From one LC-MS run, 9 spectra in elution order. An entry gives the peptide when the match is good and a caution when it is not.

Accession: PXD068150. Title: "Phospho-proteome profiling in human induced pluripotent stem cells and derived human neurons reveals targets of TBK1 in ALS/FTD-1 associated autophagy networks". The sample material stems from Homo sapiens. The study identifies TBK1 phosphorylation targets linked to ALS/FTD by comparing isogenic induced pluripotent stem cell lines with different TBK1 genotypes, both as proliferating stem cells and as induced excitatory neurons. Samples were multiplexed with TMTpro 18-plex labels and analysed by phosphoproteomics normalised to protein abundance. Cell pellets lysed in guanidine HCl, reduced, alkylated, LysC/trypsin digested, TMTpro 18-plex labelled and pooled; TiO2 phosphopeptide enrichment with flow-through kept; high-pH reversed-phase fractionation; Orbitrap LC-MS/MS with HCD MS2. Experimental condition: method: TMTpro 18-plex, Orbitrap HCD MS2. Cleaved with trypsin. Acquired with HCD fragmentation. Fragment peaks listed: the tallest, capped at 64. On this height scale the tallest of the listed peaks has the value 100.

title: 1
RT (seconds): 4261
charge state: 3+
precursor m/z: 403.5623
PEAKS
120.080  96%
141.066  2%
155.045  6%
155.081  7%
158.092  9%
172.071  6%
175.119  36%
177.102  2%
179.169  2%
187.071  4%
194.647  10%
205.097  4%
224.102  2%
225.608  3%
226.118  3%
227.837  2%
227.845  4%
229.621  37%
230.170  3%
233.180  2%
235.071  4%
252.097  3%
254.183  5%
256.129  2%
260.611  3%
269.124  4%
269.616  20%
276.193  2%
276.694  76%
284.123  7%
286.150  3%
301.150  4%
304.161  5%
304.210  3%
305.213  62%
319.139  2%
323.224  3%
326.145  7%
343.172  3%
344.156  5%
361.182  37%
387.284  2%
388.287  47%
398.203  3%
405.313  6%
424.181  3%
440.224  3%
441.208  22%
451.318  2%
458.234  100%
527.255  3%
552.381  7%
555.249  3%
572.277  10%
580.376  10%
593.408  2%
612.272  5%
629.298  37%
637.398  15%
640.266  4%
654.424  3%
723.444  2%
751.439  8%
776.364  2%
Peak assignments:
* 175.119 = y1 +R
* 304.161 = y2 +E
* 361.182 = y3 +G
* 458.234 = y4 +P
* 229.621 = y4 2+
* 572.277 = y5 +N
* 629.298 = y6 +G
* 776.364 = y7 +F
* 580.376 = b2 +K(+304.21)F
* 637.398 = b3 +G
* 751.439 = b4 +N
* 158.092 = y1-NH3
* 286.150 = y2-H2O
* 343.172 = y3-H2O
* 344.156 = y3-NH3
* 440.224 = y4-H2O
* 441.208 = y4-NH3
* 555.249 = y5-NH3
* 612.272 = y6-NH3
* 405.313 = a1
* 552.381 = a2
* 723.444 = a4
* 155.081 = int PG
* 172.071 = int GN
* 177.102 = int FG-CO
* 187.071 = int GE
* 205.097 = int FG
* 269.124 = int GNP
* 284.123 = int PGE
* 319.139 = int FGN
* 326.145 = int GNPG
* 120.080 = immonium F
* 305.213 = tag ion
Ranking:
- K(+304.21)FGNPGER (confidence 90%)
- (+304.21)-KFGNPGER (confidence 5%)
Calculated mass: 1207.6634 Da
Precursor error: +1.4 ppm
Explained intensity: 71%
Backbone bonds with an ion: 7 of 7
Protein's organism: Homo sapiens

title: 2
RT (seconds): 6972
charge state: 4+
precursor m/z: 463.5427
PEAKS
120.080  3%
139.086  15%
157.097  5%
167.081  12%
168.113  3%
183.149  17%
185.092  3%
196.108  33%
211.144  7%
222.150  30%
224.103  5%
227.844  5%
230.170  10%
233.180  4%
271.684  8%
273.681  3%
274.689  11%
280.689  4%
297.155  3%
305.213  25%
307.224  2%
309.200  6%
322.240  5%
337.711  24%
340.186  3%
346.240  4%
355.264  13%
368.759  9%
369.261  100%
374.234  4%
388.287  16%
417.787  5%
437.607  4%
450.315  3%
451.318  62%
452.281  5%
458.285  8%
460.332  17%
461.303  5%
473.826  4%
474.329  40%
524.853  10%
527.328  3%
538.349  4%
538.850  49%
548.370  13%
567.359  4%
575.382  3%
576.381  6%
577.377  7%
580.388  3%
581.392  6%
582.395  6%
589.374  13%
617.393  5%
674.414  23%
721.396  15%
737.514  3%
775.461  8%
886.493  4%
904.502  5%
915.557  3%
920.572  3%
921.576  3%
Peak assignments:
* 451.318 = y1 +K(+304.21)
* 548.370 = y2 +P
* 274.689 = y2 2+
* 617.393 = y3 +S(-18.01)
* 309.200 = y3 2+
* 674.414 = y4 +G
* 337.711 = y4 2+
* 775.461 = y5 +T
* 904.502 = y6 +E
* 737.514 = b1 +(+304.21)-K(+304.21)
* 369.261 = b1 2+
* 417.787 = b2 2+ +P
* 474.329 = b3 2+ +I
* 538.850 = b4 2+ +E
* 589.374 = b5 2+ +T
* 886.493 = y6-H2O
* 139.086 = int S(-18.01)P-CO
* 167.081 = int S(-18.01)P
* 183.149 = int PI-CO
* 211.144 = int PI
* 224.103 = int GS(-18.01)P
* 340.186 = int PIE
* 305.213 = tag ion
Ranking:
- (+304.21)-K(+304.21)PIETGS(-18.01)PK(+304.21) (confidence 90%)
Calculated mass: 1850.1447 Da
Precursor error: -1.6 ppm
Explained intensity: 61%
Backbone bonds with an ion: 8 of 8
Protein's organism: Homo sapiens

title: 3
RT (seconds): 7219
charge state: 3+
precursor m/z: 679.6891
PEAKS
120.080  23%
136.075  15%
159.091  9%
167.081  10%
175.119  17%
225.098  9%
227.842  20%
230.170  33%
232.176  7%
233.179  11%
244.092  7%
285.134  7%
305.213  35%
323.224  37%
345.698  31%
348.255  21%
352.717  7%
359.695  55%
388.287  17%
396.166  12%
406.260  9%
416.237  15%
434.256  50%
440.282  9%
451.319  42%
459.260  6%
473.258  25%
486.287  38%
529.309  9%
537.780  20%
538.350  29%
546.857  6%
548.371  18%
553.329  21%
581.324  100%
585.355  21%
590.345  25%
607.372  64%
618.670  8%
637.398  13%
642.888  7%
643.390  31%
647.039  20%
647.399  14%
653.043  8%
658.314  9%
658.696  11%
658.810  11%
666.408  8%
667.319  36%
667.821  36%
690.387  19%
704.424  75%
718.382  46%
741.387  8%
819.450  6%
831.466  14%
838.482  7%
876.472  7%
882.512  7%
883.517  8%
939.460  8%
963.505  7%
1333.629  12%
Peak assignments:
* 451.319 = y1 +K(+304.21)
* 538.350 = y2 +S
* 607.372 = y3 +S(-18.01)
* 704.424 = y4 +P
* 352.717 = y4 2+
* 819.450 = y5 +D
* 876.472 = y6 +G
* 963.505 = y7 +S
* 434.256 = b1 +(+304.21)-E
* 581.324 = b2 +F
* 718.382 = b3 +H
* 359.695 = b3 2+
* 831.466 = b4 +L
* 416.237 = b4 2+
* 473.258 = b5 2+ +N
* 537.780 = b6 2+ +E
* 1333.629 = b9 +SGD
* 667.319 = b9 2+
* 590.345 = y3-NH3
* 658.314 = b9-H2O 2+
* 658.810 = b9-NH3 2+
* 406.260 = a1
* 553.329 = a2
* 690.387 = a3
* 167.081 = int PS(-18.01)
* 244.092 = int NE
* 285.134 = int FH
* 120.080 = immonium F
* 305.213 = tag ion
* 667.821 = b9 2+ iso1
Ranking:
- (+304.21)-EFHLNESGDPS(-18.01)SK(+304.21) (confidence 90%)
Calculated mass: 2036.0460 Da
Precursor error: -0.3 ppm
Explained intensity: 62%
Backbone bonds with an ion: 12 of 12

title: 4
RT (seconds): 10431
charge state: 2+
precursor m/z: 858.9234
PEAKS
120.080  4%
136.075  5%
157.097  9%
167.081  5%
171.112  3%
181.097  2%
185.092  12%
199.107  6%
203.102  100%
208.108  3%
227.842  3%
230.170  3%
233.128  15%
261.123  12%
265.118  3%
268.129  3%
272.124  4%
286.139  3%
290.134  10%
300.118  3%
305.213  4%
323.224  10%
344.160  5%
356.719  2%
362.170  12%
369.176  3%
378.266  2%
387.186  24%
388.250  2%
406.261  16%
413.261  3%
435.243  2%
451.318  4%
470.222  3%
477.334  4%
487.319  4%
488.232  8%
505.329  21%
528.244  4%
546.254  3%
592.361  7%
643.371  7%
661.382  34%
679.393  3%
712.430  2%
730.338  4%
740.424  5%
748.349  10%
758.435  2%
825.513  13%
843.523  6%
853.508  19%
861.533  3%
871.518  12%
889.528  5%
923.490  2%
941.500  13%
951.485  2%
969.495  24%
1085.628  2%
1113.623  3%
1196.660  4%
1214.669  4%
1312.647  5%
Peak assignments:
* 203.102 = y2 +PS
* 290.134 = y3 +S
* 387.186 = y4 +P
* 488.232 = y5 +T
* 748.349 = y7 +PY
* 406.261 = b1 +(+304.21)-T
* 505.329 = b2 +V
* 592.361 = b3 +S
* 969.495 = b6 +S(+79.97)PI
* 185.092 = y2-H2O
* 272.124 = y3-H2O
* 369.176 = y4-H2O
* 470.222 = y5-H2O
* 730.338 = y7-H2O
* 487.319 = b2-H2O
* 661.382 = b4-H3PO4
* 758.435 = b5-H3PO4
* 871.518 = b6-H3PO4
* 951.485 = b6-H2O
* 1312.647 = b9-H2O
* 378.266 = a1
* 477.334 = a2
* 941.500 = a6
* 171.112 = int TP-CO
* 181.097 = int TP-H2O
* 199.107 = int TP
* 233.128 = int PY-CO
* 261.123 = int PY
* 265.118 = int YT
* 268.129 = int TPS-H2O
* 286.139 = int TPS
* 344.160 = int PYT-H2O
* 362.170 = int PYT
* 546.254 = int PYTPS
* 136.075 = immonium Y
* 305.213 = tag ion
Ranking:
- (+304.21)-TVSS(+79.97)PIPYTPSPS (confidence 99%)
Calculated mass: 1715.8344 Da
Precursor error: -1.2 ppm
Explained intensity: 75%
Backbone bonds with an ion: 8 of 12
Protein's organism: Homo sapiens

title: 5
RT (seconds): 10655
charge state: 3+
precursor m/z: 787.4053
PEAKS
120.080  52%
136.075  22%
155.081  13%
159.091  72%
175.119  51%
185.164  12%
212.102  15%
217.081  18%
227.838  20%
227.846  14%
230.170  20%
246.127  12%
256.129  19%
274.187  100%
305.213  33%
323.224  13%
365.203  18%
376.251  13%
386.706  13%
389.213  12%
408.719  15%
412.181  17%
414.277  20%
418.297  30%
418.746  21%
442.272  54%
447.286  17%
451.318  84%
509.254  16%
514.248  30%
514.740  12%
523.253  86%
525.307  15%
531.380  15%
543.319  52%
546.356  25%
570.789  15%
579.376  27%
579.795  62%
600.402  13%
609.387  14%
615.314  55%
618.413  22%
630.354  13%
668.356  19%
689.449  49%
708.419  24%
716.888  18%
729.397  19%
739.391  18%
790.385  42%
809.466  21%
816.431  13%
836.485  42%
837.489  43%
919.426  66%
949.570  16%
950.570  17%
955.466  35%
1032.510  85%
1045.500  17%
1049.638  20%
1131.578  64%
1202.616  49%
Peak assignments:
* 175.119 = y1 +R
* 274.187 = y2 +V
* 389.213 = y3 +D
* 630.354 = y5 +LQ
* 790.385 = y6 +C(+57.02)
* 919.426 = y7 +E
* 1032.510 = y8 +L
* 1131.578 = y9 +V
* 1202.616 = y10 +A
* 442.272 = b1 +(+304.21)-H
* 543.319 = b2 +T
* 729.397 = b3 +W
* 365.203 = b3 2+
* 816.431 = b4 +S
* 408.719 = b4 2+
* 1045.500 = b6 +NN(+0.98)
* 523.253 = b6 2+
* 579.795 = b7 2+ +L
* 615.314 = b8 2+ +A
* 525.307 = b2-H2O
* 514.248 = b6-H2O 2+
* 514.740 = b6-NH3 2+
* 570.789 = b7-H2O 2+
* 414.277 = a1
* 159.091 = immonium W
* 305.213 = tag ion
Ranking:
- (+304.21)-HTWSNN(+0.98)LAVLEC(+57.02)LQDVR (confidence 60%)
- (+304.21)-HTWSN(+0.98)NLAVLEC(+57.02)LQDVR (confidence 40%)
Protein's organism: Homo sapiens

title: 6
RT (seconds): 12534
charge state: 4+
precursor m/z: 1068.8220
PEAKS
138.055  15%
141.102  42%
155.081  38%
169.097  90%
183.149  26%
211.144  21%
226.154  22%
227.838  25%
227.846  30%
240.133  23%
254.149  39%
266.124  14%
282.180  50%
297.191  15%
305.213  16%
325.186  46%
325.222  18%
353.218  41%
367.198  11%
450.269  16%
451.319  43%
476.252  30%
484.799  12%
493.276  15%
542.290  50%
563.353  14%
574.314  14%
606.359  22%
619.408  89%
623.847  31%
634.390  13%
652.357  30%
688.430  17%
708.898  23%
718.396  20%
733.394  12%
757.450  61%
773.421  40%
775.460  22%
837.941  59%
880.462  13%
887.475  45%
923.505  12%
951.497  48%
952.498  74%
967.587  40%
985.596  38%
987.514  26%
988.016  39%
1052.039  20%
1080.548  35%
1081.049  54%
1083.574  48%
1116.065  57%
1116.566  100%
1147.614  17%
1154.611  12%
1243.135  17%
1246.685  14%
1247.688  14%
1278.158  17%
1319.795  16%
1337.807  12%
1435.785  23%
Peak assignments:
* 451.319 = y1 +K(+304.21)
* 619.408 = y3 +PA
* 1083.574 = y7
* 542.290 = y7 2+
* 1154.611 = y8 +A
* 1435.785 = y11 +PAL
* 718.396 = y11 2+
* 733.394 = b3 +(+304.21)-HQY
* 367.198 = b3 2+
* 880.462 = b4 +F
* 951.497 = b5 +A
* 476.252 = b5 2+
* 1147.614 = b7 +PV
* 574.314 = b7 2+
* 1246.685 = b8 +V
* 623.847 = b8 2+
* 652.357 = b9 2+ +G
* 708.898 = b10 2+ +L
* 773.421 = b11 2+ +E
* 837.941 = b12 2+ +E
* 887.475 = b13 2+ +V
* 987.514 = b15 2+ +EA
* 1052.039 = b16 2+ +E
* 1080.548 = b17 2+ +G
* 1116.065 = b18 2+ +A
* 1278.158 = b22 2+
* 688.430 = y4-H3PO4
* 775.460 = y5-H3PO4
* 985.596 = y7-H3PO4
* 1337.807 = y11-H3PO4
* 923.505 = a5
* 141.102 = int AP-CO
* 155.081 = int PG
* 169.097 = int AP
* 183.149 = int LP-CO
* 211.144 = int LP
* 240.133 = int APA
* 254.149 = int PGV
* 282.180 = int PAL
* 325.186 = int APGV
* 353.218 = int PVVG
* 450.269 = int PALPA
* 493.276 = int PGVAPA
* 563.353 = int PALPAL
* 305.213 = tag ion
* 952.498 = b5 iso1
* 988.016 = b15 2+ iso1
* 1081.049 = b17 2+ iso1
* 1116.566 = b18 2+ iso1
* 1247.688 = b8 iso1
Ranking:
- (+304.21)-HQYFAPVVGLEEVEAEGAPGVAPALPALAPLSS(+79.97)PAK(+304.21) via the M+1 peak (confidence 95%)
Calculated mass: 4270.2576 Da
Explained intensity: 84%
Backbone bonds with an ion: 20 of 35
Protein's organism: Homo sapiens

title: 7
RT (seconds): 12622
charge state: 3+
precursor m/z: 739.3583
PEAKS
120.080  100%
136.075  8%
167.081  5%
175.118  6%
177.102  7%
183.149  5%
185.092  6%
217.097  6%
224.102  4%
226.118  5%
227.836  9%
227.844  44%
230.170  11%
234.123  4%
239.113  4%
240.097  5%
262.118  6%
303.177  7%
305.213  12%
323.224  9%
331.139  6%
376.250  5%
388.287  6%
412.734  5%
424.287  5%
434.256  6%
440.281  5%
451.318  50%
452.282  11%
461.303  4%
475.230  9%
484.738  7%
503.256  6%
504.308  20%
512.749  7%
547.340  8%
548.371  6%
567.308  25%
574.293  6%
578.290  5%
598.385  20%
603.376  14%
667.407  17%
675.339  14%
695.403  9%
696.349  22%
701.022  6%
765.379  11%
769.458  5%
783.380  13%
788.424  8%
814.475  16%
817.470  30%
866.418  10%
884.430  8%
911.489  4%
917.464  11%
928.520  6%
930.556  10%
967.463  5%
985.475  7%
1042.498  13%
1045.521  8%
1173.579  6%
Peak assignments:
* 451.318 = y1 +K(+304.21)
* 598.385 = y2 +F
* 765.379 = y3 +S(+79.97)
* 452.282 = b1 +(+304.21)-F
* 567.308 = b2 +D
* 696.349 = b3 +E
* 783.380 = b4 +S
* 884.430 = b5 +T
* 985.475 = b6 +T
* 1042.498 = b7 +G
* 667.407 = y3-H3PO4
* 814.475 = y4-H3PO4
* 928.520 = y5-H3PO4
* 866.418 = b5-H2O
* 967.463 = b6-H2O
* 424.287 = a1
* 234.123 = int FN-CO
* 262.118 = int FN
* 120.080 = immonium F
* 305.213 = tag ion
Ranking:
- (+304.21)-FDESTTGFNFS(+79.97)FK(+304.21) via the M+1 peak (confidence 99%)
Calculated mass: 2214.0531 Da
Explained intensity: 49%
Backbone bonds with an ion: 10 of 12

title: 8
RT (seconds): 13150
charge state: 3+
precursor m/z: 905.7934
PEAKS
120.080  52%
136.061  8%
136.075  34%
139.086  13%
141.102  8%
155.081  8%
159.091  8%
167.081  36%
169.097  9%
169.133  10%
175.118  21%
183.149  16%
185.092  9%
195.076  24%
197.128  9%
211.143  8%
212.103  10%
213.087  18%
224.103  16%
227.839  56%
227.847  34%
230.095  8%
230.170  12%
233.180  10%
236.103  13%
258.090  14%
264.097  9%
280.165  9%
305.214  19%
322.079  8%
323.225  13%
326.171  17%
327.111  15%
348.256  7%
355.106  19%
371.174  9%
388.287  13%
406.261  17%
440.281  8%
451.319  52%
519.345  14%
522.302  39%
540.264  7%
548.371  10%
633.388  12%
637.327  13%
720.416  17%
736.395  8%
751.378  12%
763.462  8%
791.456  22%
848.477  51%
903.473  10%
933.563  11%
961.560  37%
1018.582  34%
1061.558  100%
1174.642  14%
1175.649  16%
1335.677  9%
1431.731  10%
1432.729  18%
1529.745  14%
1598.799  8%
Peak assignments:
* 175.118 = y1 +R
* 522.302 = y4 +FVT
* 637.327 = y5 +D
* 736.395 = y6 +V
* 1061.558 = y9 +PDL
* 1174.642 = y10 +L
* 1431.731 = y12 +PC(+57.02)
* 406.261 = b1 +(+304.21)-T
* 519.345 = b2 +I
* 633.388 = b3 +N
* 720.416 = b4 +S
* 791.456 = b5 +A
* 848.477 = b6 +G
* 961.560 = b7 +L
* 1018.582 = b8 +G
* 763.462 = a5
* 933.563 = a7
* 322.079 = int GPS(+79.97)
* 326.171 = int LPD
* 371.174 = int PC(+57.02)L
* 540.264 = int PDLVD
* 120.080 = immonium F
* 305.214 = tag ion
* 1175.649 = y10 iso1
* 1432.729 = y12 iso1
Ranking:
- (+304.21)-TINSAGLGPS(+79.97)PC(+57.02)LPDLVDFVTR via the M+2 peak (confidence 99%)
Calculated mass: 2712.3519 Da
Explained intensity: 49%
Backbone bonds with an ion: 15 of 21
Protein's organism: Homo sapiens

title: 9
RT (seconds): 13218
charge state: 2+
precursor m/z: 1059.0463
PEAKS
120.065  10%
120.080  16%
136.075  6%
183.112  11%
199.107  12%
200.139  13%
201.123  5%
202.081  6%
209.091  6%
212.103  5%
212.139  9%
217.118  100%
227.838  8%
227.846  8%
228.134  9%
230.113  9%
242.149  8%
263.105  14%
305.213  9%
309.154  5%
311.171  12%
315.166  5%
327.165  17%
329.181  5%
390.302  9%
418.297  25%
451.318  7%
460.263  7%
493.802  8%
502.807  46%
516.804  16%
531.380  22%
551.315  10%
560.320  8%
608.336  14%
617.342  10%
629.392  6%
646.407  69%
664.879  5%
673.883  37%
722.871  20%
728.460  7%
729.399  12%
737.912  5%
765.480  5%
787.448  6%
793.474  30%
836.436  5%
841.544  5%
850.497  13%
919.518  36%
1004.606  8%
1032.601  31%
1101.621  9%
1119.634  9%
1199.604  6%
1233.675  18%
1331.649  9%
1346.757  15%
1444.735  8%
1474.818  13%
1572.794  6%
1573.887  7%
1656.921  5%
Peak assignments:
* 120.065 = y1 +T
* 217.118 = y2 +P
* 418.297 = b1 +(+304.21)-L
* 531.380 = b2 +L
* 646.407 = b3 +D
* 793.474 = b4 +F
* 850.497 = b5 +G
* 1331.649 = b9
* 1444.735 = b10 +L
* 1572.794 = b11 +Q
* 199.107 = y2-H2O
* 327.165 = y3-H2O
* 919.518 = b6-H3PO4
* 1032.601 = b7-H3PO4
* 1119.634 = b8-H3PO4
* 1199.604 = b8-H2O
* 1233.675 = b9-H3PO4
* 1346.757 = b10-H3PO4
* 1474.818 = b11-H3PO4
* 1573.887 = b12-H3PO4
* 390.302 = a1
* 765.480 = a4
* 183.112 = int LS-H2O
* 200.139 = int NL-CO
* 201.123 = int LS
* 202.081 = int SN
* 212.103 = int TQ-H2O
* 228.134 = int NL
* 230.113 = int TQ
* 242.149 = int LQ
* 311.171 = int QVT-H2O
* 315.166 = int LSN
* 329.181 = int QVT
* 120.080 = immonium F
* 305.213 = tag ion
Ranking:
- (+304.21)-LLDFGS(+79.97)LSNLQVTQPT (confidence 99%)
Calculated mass: 2116.0778 Da
Precursor error: +0.1 ppm
Explained intensity: 65%
Backbone bonds with an ion: 10 of 15
Protein's organism: Homo sapiens